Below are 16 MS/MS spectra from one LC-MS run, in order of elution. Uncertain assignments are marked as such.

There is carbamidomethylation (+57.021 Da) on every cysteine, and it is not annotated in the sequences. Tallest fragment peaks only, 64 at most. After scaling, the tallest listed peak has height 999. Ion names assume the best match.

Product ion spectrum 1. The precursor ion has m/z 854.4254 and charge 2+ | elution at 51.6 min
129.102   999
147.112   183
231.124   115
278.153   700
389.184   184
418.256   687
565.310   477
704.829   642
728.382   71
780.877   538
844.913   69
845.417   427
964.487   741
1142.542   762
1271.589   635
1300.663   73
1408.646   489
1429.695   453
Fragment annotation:
- 129.102: y1-H2O
- 147.112: y1
- 278.153: y2
- 389.184: y3-H2O
- 418.256: b4-H2O
- 565.310: b5
- 704.829: y11++
- 728.382: b6
- 780.877: b13++
- 844.913: p-H2O++
- 845.417: p-NH3++
- 1142.542: y9
- 1271.589: y10
- 1300.663: b11
- 1408.646: y11
- 1429.695: b12
Call: LGKHEYKESIDEMK via the M+1 peak
Conf.: near certain, 99%
Other candidates: none found
Bonds covered: 7 of 13 | Organism: Pseudomonas putida | Neutral mass: 1706.836 Da (M+1 peak)

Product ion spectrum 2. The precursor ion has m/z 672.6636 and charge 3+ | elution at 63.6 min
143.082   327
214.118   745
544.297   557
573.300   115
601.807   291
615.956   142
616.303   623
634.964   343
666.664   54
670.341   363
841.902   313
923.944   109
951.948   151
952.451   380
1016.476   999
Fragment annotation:
- 544.297: y10++
- 601.807: y11++
- 634.964: y17+++
- 666.664: p-H2O+++
- 670.341: y12++
- 841.902: y15++
- 951.948: y17++
Call: LGYDEVHN[Deamidated]ARGEDGKNIK
Conf.: likely, 70%
Other candidates: LGYDEVHNARGEDGKN[Deamidated]IK (long shot, 15%)
Organism: Pseudomonas putida | Neutral mass: 2014.969 Da

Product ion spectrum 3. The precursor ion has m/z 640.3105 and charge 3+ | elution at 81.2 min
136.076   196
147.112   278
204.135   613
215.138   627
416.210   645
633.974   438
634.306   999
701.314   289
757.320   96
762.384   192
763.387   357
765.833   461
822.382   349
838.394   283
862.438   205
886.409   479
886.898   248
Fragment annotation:
- 147.112: y1
- 215.138: a2
- 633.974: p-H2O+++
- 634.306: p-NH3+++
- 701.314: b12++
- 757.320: b13-NH3++
- 765.833: b13++
- 822.382: b14++
- 838.394: y14++
- 886.409: b15++
Call: EISEDEERRAADEIQK via the M+1 peak
Conf.: toss-up, 60%
Other candidates: EISEDEERRAADELQK via the M+1 peak (long shot, 25%)
Neutral mass: 1917.910 Da (M+1 peak)

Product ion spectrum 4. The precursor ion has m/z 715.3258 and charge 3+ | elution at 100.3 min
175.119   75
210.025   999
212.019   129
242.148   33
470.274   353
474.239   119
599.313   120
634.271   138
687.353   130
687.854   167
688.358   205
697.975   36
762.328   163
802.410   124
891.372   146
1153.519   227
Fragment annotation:
- 175.119: y1
- 474.239: y5
- 634.271: y6
- 762.328: y7
- 891.372: y8
- 1153.519: b10
Call: YRIFNADGSEVEQCGNGAR via the M+1 peak
Conf.: very likely, 90%
Other candidates: none found
Bonds covered: 6 of 18 | Organism: Pseudomonas putida | Neutral mass: 2142.956 Da (M+1 peak)

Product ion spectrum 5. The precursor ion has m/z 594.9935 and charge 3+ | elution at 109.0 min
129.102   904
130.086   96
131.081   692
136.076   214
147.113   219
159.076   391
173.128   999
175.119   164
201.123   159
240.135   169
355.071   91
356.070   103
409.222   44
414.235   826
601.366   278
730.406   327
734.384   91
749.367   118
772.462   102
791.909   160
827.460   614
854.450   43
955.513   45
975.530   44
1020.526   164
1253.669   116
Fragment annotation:
- 129.102: y1-H2O
- 130.086: y1-NH3
- 131.081: a2
- 147.113: y1
- 159.076: b2
- 414.235: y8++
- 601.366: y6
- 730.406: y7
- 827.460: y8
- 955.513: b9
- 1253.669: y12
Call: SALEKPLDTPEAQAALK via the M+1 peak
Conf.: very likely, 90%
Other candidates: none found
Bonds covered: 6 of 16 | Organism: Pseudomonas putida | Neutral mass: 1781.959 Da (M+1 peak)

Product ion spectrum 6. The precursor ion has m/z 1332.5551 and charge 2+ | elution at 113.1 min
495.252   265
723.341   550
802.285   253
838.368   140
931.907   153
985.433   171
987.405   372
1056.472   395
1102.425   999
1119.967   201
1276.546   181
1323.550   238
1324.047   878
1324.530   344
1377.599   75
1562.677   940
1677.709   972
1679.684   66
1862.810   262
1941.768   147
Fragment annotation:
- 495.252: y5
- 723.341: y7
- 802.285: b7
- 838.368: y8
- 931.907: y18++
- 985.433: y9
- 987.405: b9
- 1056.472: y10
- 1102.425: b10
- 1119.967: y22++
- 1276.546: y12
- 1323.550: p-H2O++
- 1324.047: p-NH3++
- 1377.599: y13
- 1562.677: y15
- 1677.709: y16
- 1679.684: b16
- 1862.810: y18
- 1941.768: b18
Call: YFDSSSDGKN[Deamidated]GQTGYAFDNNGGYAK
Conf.: very likely, 90%
Other candidates: none found
Bonds covered: 11 of 24 | Organism: Pseudomonas putida | Neutral mass: 2663.096 Da

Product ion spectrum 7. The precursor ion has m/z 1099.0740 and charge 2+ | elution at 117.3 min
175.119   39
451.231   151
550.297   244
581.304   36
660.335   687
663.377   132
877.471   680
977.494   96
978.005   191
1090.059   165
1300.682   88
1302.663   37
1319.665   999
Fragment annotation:
- 175.119: y1
- 451.231: b4
- 550.297: b5
- 581.304: y5
- 660.335: y11++
- 663.377: b6
- 877.471: b8
- 977.494: y17++
- 1090.059: p-NH3++
- 1302.663: y11-NH3
- 1319.665: y11
Call: LEHAVIVDPVRQEEFTASR via the M+1 peak
Conf.: very likely, 85%
Other candidates: none found
Bonds covered: 7 of 18 | Organism: Pseudomonas putida | Neutral mass: 2196.133 Da (M+1 peak)

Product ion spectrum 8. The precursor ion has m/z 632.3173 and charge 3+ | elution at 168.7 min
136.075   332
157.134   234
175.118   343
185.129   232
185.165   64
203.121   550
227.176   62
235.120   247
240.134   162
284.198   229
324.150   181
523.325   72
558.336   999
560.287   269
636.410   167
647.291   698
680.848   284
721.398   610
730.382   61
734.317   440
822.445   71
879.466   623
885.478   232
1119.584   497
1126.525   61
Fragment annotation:
- 157.134: a2
- 175.118: y1
- 185.129: b2
- 284.198: b3
- 324.150: y6++
- 647.291: y6
- 734.317: y7
Call: IAVIDFETTGISPGTGCR via the M+1 peak
Conf.: very likely, 90%
Other candidates: none found
Bonds covered: 5 of 17 | Organism: Pseudomonas putida | Neutral mass: 1893.930 Da (M+1 peak)

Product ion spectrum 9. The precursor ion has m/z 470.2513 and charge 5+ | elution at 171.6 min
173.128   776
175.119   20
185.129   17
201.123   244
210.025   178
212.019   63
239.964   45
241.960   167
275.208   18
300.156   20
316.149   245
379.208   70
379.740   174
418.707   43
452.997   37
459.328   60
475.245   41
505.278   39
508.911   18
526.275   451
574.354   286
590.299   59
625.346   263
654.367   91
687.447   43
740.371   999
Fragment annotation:
- 185.129: b2
- 275.208: y2
- 300.156: internal-AID
- 379.740: y7++
- 418.707: b7++
- 459.328: y4
- 475.245: b8++
- 574.354: y5
- 590.299: b10-H2O++
- 625.346: y11++
- 687.447: y6
Call: LAEHFHTLFTNEFAIDALKK via the M+2 peak
Conf.: very likely, 90%
Other candidates: none found
Bonds covered: 9 of 19 | Organism: Pseudomonas putida | Neutral mass: 2346.220 Da (M+2 peak)

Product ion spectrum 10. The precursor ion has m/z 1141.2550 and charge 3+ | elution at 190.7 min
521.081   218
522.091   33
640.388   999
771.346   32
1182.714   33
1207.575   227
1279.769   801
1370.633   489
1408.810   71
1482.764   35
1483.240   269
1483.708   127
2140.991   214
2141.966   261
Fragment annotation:
- 640.388: y12++
- 1182.714: y11
- 1207.575: b10
- 1279.769: y12
- 1370.633: b11
- 1408.810: y13
- 2140.991: b19
Call: EFGRDQFEVVYPSVSAEAEPPVTVVDKVVAR via the M+2 peak
Conf.: toss-up, 60%
Other candidates: none found
Neutral mass: 3420.743 Da (M+2 peak)

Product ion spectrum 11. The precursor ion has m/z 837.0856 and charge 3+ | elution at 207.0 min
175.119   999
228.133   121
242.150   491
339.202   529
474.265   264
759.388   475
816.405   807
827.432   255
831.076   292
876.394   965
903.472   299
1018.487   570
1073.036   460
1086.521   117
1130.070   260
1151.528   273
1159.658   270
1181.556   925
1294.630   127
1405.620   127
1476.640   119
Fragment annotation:
- 175.119: y1
- 242.150: internal-LQ
- 339.202: internal-PLQ
- 474.265: y4
- 759.388: y13-H2O++
- 831.076: p-NH3+++
- 876.394: b7
- 903.472: y8
- 1018.487: y9
- 1086.521: b9
- 1181.556: y10
- 1294.630: y11
Call: QNRNESFPLQLYDGSWVLADR via the M+1 peak
Conf.: very likely, 90%
Other candidates: none found
Bonds covered: 8 of 20 | Organism: Pseudomonas putida | Neutral mass: 2508.235 Da (M+1 peak)

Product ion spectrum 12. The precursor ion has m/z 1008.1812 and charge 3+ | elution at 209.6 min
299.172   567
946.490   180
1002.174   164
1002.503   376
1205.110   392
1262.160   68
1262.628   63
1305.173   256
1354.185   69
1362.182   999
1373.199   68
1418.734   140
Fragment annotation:
- 299.172: b3
- 1002.174: p-NH3+++
- 1002.503: p-NH3+++ isotope
- 1205.110: y20++
- 1305.173: y22++
- 1362.182: y23++
- 1418.734: y24++
Call: NAINSISDVVMNRPAPLREFDQIYMK via the M+1 peak
Conf.: toss-up, 60%
Other candidates: none found
Neutral mass: 3021.522 Da (M+1 peak)

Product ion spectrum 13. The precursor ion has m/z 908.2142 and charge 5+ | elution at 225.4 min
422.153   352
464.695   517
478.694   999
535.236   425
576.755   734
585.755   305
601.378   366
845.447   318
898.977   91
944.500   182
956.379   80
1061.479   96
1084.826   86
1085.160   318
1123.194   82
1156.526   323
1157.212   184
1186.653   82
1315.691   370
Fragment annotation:
- 422.153: b7++
- 478.694: b8++
- 535.236: b9++
- 576.755: b10-H2O++
- 585.755: b10++
- 956.379: b8
- 1084.826: y29+++
- 1085.160: y29+++ isotope
Call: RGDHCCGLLTLASNPSFLARPDWPHGMAEDTFGTFLDGCR via the M+2 peak
Conf.: long shot, 30%
Other candidates: RGDHCCGLLTLASN[Deamidated]PSFLARPDWPHGMAEDTFGTFLDGCR via the M+1 peak (long shot, 20%); RGDHCCGLLTLASNPSFVARPDWPHGM[Oxidation]AEDTFGTFLDGCR (long shot, 5%)
Neutral mass: 4536.035 Da (M+2 peak)

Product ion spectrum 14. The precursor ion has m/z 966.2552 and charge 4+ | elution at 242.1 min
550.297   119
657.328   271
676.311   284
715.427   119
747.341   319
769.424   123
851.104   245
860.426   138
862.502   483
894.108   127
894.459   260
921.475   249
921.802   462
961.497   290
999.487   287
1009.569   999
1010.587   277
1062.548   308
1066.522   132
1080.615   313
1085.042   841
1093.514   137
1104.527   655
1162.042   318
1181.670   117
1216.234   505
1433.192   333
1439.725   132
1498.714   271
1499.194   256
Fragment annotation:
- 550.297: b10++
- 657.328: b12++
- 715.427: y6
- 769.424: b7
- 862.502: y7
- 961.497: p-NH3++++
- 1009.569: y8
- 1080.615: y9
- 1181.670: y10
- 1439.725: y12
Call: RVAELAESKDVDGIVITHGTDTLEETAFFLNLVEK via the M+2 peak
Conf.: very likely, 90%
Other candidates: none found
Bonds covered: 9 of 34 | Organism: Pseudomonas putida | Neutral mass: 3860.992 Da (M+2 peak)

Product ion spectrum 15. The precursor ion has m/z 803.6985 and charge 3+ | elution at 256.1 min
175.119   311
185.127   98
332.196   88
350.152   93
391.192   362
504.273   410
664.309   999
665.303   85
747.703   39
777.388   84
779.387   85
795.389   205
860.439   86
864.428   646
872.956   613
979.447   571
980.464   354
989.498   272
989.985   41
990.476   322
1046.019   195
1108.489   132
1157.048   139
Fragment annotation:
- 175.119: y1
- 185.127: b2
- 332.196: b3
- 350.152: internal-AFM
- 391.192: y3
- 504.273: y4
- 664.309: y5
- 777.388: y6
- 864.428: y7
- 979.447: y8
- 1108.489: y9
Call: IAFMAWNGFNFEDSICLSER via the M+2 peak
Conf.: toss-up, 50%
Other candidates: IAFMAWN[Deamidated]GFNFEDSICLSER via the M+1 peak (toss-up, 40%); IAFMAWNGFN[Deamidated]FEDSICLSER via the M+1 peak (long shot, 10%)
Organism: Pseudomonas putida | Neutral mass: 2408.074 Da (M+2 peak)

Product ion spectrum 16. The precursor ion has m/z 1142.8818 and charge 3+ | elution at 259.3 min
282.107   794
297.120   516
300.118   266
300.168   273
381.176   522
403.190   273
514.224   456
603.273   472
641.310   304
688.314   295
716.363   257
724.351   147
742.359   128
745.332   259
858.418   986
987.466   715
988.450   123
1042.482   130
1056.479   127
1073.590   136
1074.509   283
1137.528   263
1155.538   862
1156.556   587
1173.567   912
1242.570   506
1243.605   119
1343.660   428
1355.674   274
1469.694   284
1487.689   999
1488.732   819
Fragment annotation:
- 282.107: internal-PDS-H2O
- 300.118: internal-PDS
- 300.168: b2
- 403.190: y5
- 514.224: y6-H2O
- 603.273: y7
- 688.314: b5
- 716.363: y8
- 745.332: b6
- 858.418: b7
- 987.466: b8
- 1056.479: b9-H2O
- 1074.509: b9
- 1155.538: b10-H2O
- 1156.556: b10-NH3
- 1173.567: b10
- 1242.570: b11-H2O
- 1355.674: b12-H2O
- 1469.694: b13-H2O
Call: WLMEQGIESVSLNPDSVLETWFFLAEGQGAA via the M+2 peak
Conf.: toss-up, 50%
Other candidates: WLMEQGIESVSLN[Deamidated]PDSVLETWFFLAEGQGAA via the M+1 peak (toss-up, 40%)
Organism: Pseudomonas putida | Neutral mass: 3425.624 Da (M+2 peak)

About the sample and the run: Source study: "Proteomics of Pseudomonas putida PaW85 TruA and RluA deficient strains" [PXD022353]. organism=Pseudomonas putida KT2440. Recorded for this sample: strain: PaW85 (KT2440 isogenic); material: whole cells; genotype: rluA deletion; medium: M9 glucose + casamino acids; time: mid-log phase. Enzyme used for proteolysis: trypsin. Analysis was carried out on LTQ Orbitrap XL.